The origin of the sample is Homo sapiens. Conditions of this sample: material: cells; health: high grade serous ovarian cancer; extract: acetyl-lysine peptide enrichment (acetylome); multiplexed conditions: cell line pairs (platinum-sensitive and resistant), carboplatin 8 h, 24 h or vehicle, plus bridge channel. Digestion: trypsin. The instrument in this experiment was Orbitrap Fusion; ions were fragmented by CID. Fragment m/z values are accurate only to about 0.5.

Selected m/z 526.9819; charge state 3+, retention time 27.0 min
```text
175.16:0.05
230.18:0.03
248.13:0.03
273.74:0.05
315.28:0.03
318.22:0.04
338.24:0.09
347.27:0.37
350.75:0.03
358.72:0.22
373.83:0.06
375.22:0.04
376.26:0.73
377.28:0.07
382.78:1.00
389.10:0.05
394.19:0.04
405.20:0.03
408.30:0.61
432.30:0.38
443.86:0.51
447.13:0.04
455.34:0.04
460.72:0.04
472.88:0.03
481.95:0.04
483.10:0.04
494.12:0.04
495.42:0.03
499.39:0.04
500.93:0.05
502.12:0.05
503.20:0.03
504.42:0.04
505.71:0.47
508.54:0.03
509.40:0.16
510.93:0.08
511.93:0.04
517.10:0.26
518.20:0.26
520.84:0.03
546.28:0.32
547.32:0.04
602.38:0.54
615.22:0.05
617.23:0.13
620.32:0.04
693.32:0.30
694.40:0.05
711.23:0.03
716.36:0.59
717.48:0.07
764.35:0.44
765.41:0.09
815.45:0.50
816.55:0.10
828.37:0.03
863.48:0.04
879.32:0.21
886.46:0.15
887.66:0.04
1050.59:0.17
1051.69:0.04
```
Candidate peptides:
#1 [TMT6plex]-TTGQVVAM[Oxidation]K[Acetyl]K[TMT6plex] (high)
Elemental formula: C63[13C]8H125N15[15N]2O20S; Calculated monoisotopic mass: 1577.9217 Da; Intensity explained: 74%; Cleavages seen: 6 of 9; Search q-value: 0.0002; Source protein: Cyclin-dependent kinase 1 (CDK1, P06493); Organism: Homo sapiens; Residues the ladder does not order: T1-Q4
Peak annotations: y2²⁺ at 273.74 | y3²⁺ at 347.27 | b5²⁺ at 358.72 | y1 at 376.26 | y1+i at 377.28 | y4²⁺ at 382.78 | b6²⁺ at 408.30 | y5²⁺ or b2 at 432.30 | b7²⁺ at 443.86 | y6²⁺ at 481.95 | b8²⁺ at 517.10 | y2 at 546.28 | y2+i at 547.32 | b9²⁺ at 602.38 | b4 at 617.23 | y3 at 693.32 | y3+i at 694.40 | b5 at 716.36 | b5+i at 717.48 | y4 at 764.35 | y4+i at 765.41 | b6 at 815.45 | b6+i at 816.55 | y5 at 863.48 | b7 at 886.46